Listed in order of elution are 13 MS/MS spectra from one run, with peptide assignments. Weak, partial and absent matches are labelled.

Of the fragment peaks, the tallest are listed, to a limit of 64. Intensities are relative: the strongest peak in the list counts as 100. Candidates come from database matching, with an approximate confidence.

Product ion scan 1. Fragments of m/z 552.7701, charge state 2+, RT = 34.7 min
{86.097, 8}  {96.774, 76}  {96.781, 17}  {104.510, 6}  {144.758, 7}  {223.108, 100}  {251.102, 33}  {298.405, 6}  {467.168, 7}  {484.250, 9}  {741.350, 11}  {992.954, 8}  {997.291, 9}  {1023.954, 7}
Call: SYLEQHKEA
P(correct): 0.90
Modifications: none
Backbone bonds with an ion: 3 of 8
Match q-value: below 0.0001
Organism: Bacillus subtilis
Neutral mass: 1103.526 Da
Peak identities: 223.108 -> a2, 251.102 -> b2, 741.350 -> y6, 484.250 -> y4, 86.097 -> L/I immonium

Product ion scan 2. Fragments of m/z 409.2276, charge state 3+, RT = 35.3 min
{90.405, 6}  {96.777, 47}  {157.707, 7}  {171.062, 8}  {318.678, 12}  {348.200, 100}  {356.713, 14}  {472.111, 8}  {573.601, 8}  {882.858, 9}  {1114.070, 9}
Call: not identified
Neutral mass: 1224.661 Da

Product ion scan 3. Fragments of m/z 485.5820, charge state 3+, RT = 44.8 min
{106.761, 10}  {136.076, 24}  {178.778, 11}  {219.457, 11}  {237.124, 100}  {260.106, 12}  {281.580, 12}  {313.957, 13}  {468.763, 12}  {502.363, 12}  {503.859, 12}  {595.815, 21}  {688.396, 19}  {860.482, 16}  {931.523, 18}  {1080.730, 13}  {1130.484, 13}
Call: TYAGMAATGQDKIK
P(correct): 0.90
Modifications: none
Backbone bonds with an ion: 4 of 13
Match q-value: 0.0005
Organism: Bacillus subtilis
Neutral mass: 1453.724 Da
Peak identities: 237.124 -> a2, 136.076 -> Y immonium, 595.815 -> y12++, 688.396 -> y6, 931.523 -> y9, 860.482 -> y8, 260.106 -> int AGM

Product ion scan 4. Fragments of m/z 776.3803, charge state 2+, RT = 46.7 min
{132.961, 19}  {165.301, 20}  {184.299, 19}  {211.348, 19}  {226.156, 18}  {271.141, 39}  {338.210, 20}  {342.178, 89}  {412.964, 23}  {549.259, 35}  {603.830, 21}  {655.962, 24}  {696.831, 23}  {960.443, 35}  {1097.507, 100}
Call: AAQAIHDGTVSYYR
P(correct): 0.90
Modifications: none
Backbone bonds with an ion: 4 of 13
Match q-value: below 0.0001
Organism: Bacillus subtilis
Neutral mass: 1550.746 Da
Peak identities: 1097.507 -> y9, 342.178 -> b4, 271.141 -> b3, 960.443 -> y8, 549.259 -> y9++, 696.831 -> y12-NH3++

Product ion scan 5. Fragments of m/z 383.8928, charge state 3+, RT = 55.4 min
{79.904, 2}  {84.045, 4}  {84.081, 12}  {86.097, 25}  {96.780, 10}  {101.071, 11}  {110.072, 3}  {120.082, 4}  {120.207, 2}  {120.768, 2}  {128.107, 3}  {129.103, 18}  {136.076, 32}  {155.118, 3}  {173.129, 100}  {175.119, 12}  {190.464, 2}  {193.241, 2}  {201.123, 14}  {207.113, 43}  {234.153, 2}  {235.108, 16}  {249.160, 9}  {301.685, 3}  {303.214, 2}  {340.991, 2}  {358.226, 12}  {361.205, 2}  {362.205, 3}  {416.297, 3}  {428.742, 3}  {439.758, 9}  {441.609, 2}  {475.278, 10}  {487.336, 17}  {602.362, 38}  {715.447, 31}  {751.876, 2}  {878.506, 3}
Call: TVAYIDAIKR
P(correct): 0.99
Modifications: none
Backbone bonds with an ion: 8 of 9
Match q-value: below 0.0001
Organism: Bacillus subtilis
Neutral mass: 1148.657 Da
Peak identities: 173.129 -> a2, 207.113 -> int AY-CO, 602.362 -> y5, 136.076 -> Y immonium, 715.447 -> y6, 86.097 -> L/I immonium, 487.336 -> y4, 235.108 -> int AY, 201.123 -> b2, 84.081 -> K-NH3 immonium, 175.119 -> y1, 358.226 -> y6++, 475.278 -> y8++, 439.758 -> y7++, 878.506 -> y7, 301.685 -> y5++, 416.297 -> y3, 303.214 -> y2

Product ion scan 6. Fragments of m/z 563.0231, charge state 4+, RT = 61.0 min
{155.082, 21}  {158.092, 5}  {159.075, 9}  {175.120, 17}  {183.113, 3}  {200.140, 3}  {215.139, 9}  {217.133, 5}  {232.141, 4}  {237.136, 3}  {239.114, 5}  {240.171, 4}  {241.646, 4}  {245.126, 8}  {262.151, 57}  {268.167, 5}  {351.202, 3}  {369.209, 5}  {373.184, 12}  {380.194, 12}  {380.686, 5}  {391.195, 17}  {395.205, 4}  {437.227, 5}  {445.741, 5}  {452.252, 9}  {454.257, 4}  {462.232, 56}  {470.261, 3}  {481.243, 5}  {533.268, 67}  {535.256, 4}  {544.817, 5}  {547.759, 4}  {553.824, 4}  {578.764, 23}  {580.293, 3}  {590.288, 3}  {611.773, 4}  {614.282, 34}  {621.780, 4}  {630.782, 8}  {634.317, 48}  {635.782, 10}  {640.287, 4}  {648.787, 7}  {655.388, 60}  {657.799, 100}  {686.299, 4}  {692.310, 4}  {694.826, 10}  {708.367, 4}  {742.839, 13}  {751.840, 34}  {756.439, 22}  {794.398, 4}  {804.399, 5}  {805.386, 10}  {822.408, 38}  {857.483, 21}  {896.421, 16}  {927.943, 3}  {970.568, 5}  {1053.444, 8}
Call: ASVHPFTFETVHPDSDLHGR
P(correct): 0.90
Modifications: none
Backbone bonds with an ion: 6 of 19
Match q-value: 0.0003
Organism: Bacillus subtilis
Neutral mass: 2248.063 Da
Peak identities: 175.120 -> y1, 896.421 -> y8, 159.075 -> b2, 158.092 -> y1-NH3, 241.646 -> y4++, 232.141 -> y2, 395.205 -> b4, 927.943 -> y16++
Probable second peptide in the scan: GPLTTPVGGGIR (2+, m/z 562.82): 155.082 -> b2, 268.167 -> b3, 470.261 -> b5, 655.388 -> y7, 756.439 -> y8, 857.483 -> y9, 970.568 -> y10

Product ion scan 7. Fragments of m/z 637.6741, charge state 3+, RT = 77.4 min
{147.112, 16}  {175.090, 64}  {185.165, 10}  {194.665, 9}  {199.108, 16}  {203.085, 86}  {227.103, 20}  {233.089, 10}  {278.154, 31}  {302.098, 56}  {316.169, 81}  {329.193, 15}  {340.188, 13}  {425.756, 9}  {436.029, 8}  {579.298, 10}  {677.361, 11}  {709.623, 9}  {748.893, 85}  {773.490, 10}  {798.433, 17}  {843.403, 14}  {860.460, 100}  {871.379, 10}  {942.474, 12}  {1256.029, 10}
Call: AMLVPELSKVEHVAEMK
P(correct): 0.99
Modifications: none
Backbone bonds with an ion: 8 of 16
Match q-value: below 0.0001
Organism: Bacillus subtilis
Neutral mass: 1910.000 Da
Peak identities: 203.085 -> b2, 748.893 -> y13++, 316.169 -> b3, 175.090 -> a2, 278.154 -> y2, 227.103 -> int PE, 798.433 -> y14++, 147.112 -> y1, 199.108 -> int PE-CO, 843.403 -> y7, 340.188 -> int PEL, 942.474 -> y8, 579.298 -> y10++

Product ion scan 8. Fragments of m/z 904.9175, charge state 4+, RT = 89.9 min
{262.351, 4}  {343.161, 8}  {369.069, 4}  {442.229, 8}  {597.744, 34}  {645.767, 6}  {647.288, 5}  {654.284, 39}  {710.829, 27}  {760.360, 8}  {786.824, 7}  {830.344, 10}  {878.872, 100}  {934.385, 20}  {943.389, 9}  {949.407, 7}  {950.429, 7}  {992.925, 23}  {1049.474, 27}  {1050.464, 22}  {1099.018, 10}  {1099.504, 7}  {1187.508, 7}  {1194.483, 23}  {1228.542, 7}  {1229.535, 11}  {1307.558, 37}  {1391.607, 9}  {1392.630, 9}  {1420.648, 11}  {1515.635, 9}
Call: GIRYDC[+57.0215]DQDALLVLVEPSGPAC[+57.0215]HTGSYSC[+57.0215]FTK
P(correct): 0.45
Other contenders: GIRYDC[+57.0215]DQDALIVLVEPSGPAC[+57.0215]HTGSYSC[+57.0215]FTK 0.45
I/L variants: identical fragment masses.
Neutral mass: 3615.641 Da
Peak identities under the best match: 878.872 -> y16++, 654.284 -> b11++, 1307.558 -> b11, 597.744 -> b10++, 710.829 -> b12++, 1049.474 -> y19++, 992.925 -> y18++, 1194.483 -> b10, 1050.464 -> y9, 934.385 -> y17-H2O++, 1420.648 -> b12, 1099.018 -> y20++, 830.344 -> y15++, 943.389 -> y17++, 1515.635 -> y13, 760.360 -> b13++, 1187.508 -> y10, 949.407 -> y8, 786.824 -> y14++, 645.767 -> b11-NH3++

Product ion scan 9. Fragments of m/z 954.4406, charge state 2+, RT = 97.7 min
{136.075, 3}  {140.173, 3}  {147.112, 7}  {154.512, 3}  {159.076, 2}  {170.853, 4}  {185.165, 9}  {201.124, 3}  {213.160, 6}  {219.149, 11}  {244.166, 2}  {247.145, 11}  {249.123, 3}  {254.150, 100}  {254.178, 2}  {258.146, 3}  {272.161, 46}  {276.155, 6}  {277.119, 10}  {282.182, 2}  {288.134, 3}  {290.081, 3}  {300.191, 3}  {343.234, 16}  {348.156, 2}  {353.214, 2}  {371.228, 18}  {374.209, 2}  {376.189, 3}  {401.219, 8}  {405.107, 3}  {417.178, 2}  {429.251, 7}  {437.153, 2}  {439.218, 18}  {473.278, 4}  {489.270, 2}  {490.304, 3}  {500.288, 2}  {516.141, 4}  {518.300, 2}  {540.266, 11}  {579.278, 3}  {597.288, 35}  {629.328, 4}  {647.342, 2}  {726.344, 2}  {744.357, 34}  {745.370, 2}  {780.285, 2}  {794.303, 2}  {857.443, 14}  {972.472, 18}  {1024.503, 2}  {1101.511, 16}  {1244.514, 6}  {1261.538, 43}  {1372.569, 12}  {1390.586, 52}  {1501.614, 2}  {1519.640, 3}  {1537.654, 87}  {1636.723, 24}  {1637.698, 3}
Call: ASIVFEC[+57.0215]EDIFGTYEK
P(correct): 0.99
Modifications: carbamidomethylation on C7
Backbone bonds with an ion: 14 of 15
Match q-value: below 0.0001
Organism: Bacillus subtilis
Neutral mass: 1906.867 Da
Peak identities: 254.150 -> b3-H2O, 1537.654 -> y12, 1390.586 -> y11, 272.161 -> b3, 1261.538 -> y10, 597.288 -> y5, 744.357 -> y6, 1636.723 -> y13, 439.218 -> y3, 371.228 -> b4, 972.472 -> y8, 1101.511 -> y9, 343.234 -> a4, 857.443 -> y7, 1372.569 -> y11-H2O, 247.145 -> int VF, 540.266 -> y4, 219.149 -> int VF-CO, 277.119 -> int FE, 185.165 -> int IV-CO, 147.112 -> y1, 213.160 -> int IV, 1244.514 -> y10-NH3, 276.155 -> y2, 629.328 -> b6-H2O, 579.278 -> y5-H2O, 290.081 -> int EC[+57.0215], 376.189 -> int VFE, 490.304 -> a5, 201.124 -> int SI, 249.123 -> int FE-CO, 136.075 -> Y immonium, 258.146 -> y2-H2O, 1519.640 -> y12-H2O, 300.191 -> int SIV, 405.107 -> int C[+57.0215]ED, 647.342 -> b6, 159.076 -> b2, 282.182 -> int SIV-H2O, 244.166 -> a3, 518.300 -> b5, 500.288 -> b5-H2O, 489.270 -> int IVFE, 353.214 -> b4-H2O, 726.344 -> y6-H2O

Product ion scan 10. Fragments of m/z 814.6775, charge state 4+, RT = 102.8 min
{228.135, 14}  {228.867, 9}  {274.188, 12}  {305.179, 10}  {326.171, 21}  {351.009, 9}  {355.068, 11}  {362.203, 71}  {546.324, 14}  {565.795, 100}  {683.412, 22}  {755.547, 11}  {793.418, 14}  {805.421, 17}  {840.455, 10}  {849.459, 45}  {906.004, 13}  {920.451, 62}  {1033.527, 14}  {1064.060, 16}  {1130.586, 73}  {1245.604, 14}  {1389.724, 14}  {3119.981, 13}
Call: NLDKVISEETKMPVLIAEDPLDC[+57.0215]VAIGTGK
P(correct): 0.90
Modifications: carbamidomethylation on C23
Backbone bonds with an ion: 13 of 29
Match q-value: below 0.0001
Organism: Bacillus subtilis
Neutral mass: 3254.681 Da
Peak identities: 565.795 -> y11++, 1130.586 -> y11, 362.203 -> y4, 920.451 -> y9, 849.459 -> b15++, 683.412 -> b6, 326.171 -> int DPL, 805.421 -> y8, 1064.060 -> y20++, 546.324 -> y6, 1033.527 -> y10, 1245.604 -> y12, 228.135 -> b2, 906.004 -> b16++, 305.179 -> y3, 840.455 -> b15-H2O++

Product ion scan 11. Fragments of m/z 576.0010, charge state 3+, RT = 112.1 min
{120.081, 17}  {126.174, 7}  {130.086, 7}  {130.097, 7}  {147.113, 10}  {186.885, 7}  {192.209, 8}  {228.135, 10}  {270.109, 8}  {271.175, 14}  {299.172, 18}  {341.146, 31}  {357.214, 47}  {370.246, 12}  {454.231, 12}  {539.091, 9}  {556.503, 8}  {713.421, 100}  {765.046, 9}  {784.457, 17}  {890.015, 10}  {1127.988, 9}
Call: GGLAVLFGNLAPDGAIIK
P(correct): 0.90
Modifications: none
Backbone bonds with an ion: 5 of 17
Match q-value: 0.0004
Organism: Bacillus subtilis
Neutral mass: 1724.981 Da
Peak identities: 713.421 -> y7, 357.214 -> y7++, 341.146 -> int APDG, 299.172 -> b4, 784.457 -> y8, 120.081 -> F immonium, 271.175 -> a4, 454.231 -> int PDGAI, 147.113 -> y1, 228.135 -> b3, 270.109 -> int PDG, 130.086 -> y1-NH3

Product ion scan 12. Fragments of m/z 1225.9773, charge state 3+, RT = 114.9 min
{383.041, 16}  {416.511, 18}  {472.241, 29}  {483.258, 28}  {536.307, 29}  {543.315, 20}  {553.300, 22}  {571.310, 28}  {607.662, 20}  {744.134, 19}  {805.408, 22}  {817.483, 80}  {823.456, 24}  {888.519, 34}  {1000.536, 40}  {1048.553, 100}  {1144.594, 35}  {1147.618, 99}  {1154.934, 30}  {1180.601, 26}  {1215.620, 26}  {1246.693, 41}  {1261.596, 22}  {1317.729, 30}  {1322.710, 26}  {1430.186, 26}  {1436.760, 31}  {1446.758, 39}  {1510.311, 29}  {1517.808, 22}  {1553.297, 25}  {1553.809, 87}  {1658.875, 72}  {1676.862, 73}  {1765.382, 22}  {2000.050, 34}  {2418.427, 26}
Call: TLGEAVSFVEEVKSSIPAADKAEAVVC[+57.0215]APALFLEK
P(correct): 0.90
Modifications: carbamidomethylation on C27
Backbone bonds with an ion: 15 of 34
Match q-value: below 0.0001
Organism: Bacillus subtilis
Neutral mass: 3674.910 Da
Peak identities: 1048.553 -> y9, 1147.618 -> y10, 1553.809 -> y29++ 13C, 817.483 -> y7, 1676.862 -> b16, 1658.875 -> b16-H2O, 1246.693 -> y11, 1000.536 -> y19++, 1446.758 -> y13, 2000.050 -> y19, 888.519 -> y8, 1317.729 -> y12, 536.307 -> y4, 472.241 -> b5, 571.310 -> b6, 483.258 -> int PAADK, 1215.620 -> b24++, 1553.297 -> y29++, 823.456 -> y15++, 553.300 -> b6-H2O, 1517.808 -> y14, 805.408 -> b8, 1765.382 -> b34++, 543.315 -> a6

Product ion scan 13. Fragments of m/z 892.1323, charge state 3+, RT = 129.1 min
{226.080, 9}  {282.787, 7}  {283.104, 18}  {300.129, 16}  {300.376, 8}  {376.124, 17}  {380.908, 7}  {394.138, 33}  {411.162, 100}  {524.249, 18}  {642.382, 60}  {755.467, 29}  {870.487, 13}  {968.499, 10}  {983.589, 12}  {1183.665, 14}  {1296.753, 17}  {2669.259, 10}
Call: [-17.0265]-QNGQIPETAEDLVIEAIDIPDGLLK
P(correct): 0.45
Other contenders: [-17.0265]-QNGQIPETAEDLVIEAIDLPDGLLK 0.45
I/L variants: identical fragment masses.
Neutral mass: 2673.375 Da
Peak identities under the best match: 411.162 -> b4, 642.382 -> y6, 394.138 -> b4-NH3, 755.467 -> y7, 283.104 -> b3, 524.249 -> b5, 1296.753 -> y12, 300.129 -> int NGQ, 1183.665 -> y11, 870.487 -> y8, 983.589 -> y9, 226.080 -> b2

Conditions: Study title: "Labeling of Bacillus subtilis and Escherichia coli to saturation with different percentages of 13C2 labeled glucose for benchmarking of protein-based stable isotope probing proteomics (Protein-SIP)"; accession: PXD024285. Species in the dataset: Escherichia coli and Bacillus subtilis subsp. subtilis 6051-HGW. Sample details: strain: ATCC 6051; material: cells; medium: Bacillus minimal medium with glucose; treatment: glucose-2-13C labeling; dose: 0% 13C2 glucose (natural abundance). Enzymatic digestion was performed using trypsin. Precursors were fragmented using HCD; instrument: Q Exactive Plus.